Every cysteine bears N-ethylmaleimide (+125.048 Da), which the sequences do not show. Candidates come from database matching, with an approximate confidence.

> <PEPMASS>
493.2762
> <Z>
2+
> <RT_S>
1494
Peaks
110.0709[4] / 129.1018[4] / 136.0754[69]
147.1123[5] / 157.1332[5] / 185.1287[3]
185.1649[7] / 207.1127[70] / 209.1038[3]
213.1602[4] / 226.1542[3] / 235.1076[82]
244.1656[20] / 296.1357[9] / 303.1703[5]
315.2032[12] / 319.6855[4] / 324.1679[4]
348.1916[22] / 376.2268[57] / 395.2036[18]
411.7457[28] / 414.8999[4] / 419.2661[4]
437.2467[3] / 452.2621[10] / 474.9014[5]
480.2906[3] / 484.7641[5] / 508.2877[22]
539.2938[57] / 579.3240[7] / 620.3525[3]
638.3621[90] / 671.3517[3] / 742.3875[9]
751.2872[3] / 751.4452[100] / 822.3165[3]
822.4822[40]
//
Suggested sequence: YAIVSHAPK (high)
Modifications: none | Formula: C46H72N12O12 | Mass error: -1.4 ppm | Share of listed intensity explained: 93% | Cleavages seen: 8 of 8 | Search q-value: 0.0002 | Precursor neutral mass: 984.538 Da | Order taken from the database: none
Fragment ions: 147.1123 y1+ +K | 244.1656 y2+ +P | 315.2032 y3+ +A | 452.2621 y4+ +H | 539.2938 y5+ +S | 638.3621 y6+ +V | 319.6855 y6++ | 751.4452 y7+ +I | 376.2268 y7++ | 822.4822 y8+ +A | 411.7457 y8++ | 235.1076 b2+ +YA | 348.1916 b3+ +I | 671.3517 b6+ +VSH | 742.3875 b7+ +A | 129.1018 y1-H2O+ | 226.1542 y2-H2O+ | 620.3525 y6-H2O+ | 207.1127 a2+ | 484.7641 precursor-NH3++ | 157.1332 internal-AI-CO | 185.1287 internal-AI | 185.1649 internal-IV-CO | 209.1038 internal-HA | 213.1602 internal-IV | 296.1357 internal-SHA | 324.1679 internal-VSH | 395.2036 internal-VSHA | 110.0709 imm H | 136.0754 imm Y

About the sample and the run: Species listed for the study: Yarrowia lipolytica and Rhodotorula toruloides. Sample details: strain: IFO0880; material: cells; method: label-free data-dependent acquisition, Orbitrap Fusion Lumos. Protein digestion was performed with trypsin. Fragmentation | HCD.